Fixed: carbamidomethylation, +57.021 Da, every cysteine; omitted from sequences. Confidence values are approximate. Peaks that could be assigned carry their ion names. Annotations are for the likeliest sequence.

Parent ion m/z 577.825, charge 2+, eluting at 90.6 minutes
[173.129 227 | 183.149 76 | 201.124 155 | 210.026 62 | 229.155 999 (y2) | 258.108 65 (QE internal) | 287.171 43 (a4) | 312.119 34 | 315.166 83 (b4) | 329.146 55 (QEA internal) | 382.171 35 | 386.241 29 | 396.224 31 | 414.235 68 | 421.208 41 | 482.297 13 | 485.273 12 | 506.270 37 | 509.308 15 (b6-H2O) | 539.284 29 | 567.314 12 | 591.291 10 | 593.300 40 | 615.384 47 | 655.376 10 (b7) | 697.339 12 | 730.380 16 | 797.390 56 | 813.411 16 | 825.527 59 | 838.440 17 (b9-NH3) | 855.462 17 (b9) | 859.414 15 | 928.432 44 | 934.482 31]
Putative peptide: IGSGLVQEAAPL (0.75)

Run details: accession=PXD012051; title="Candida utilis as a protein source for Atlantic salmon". Organism of origin: Salmo salar. Sample conditions: material: blood plasma. Protein digestion was performed with trypsin. Recorded on Q Exactive.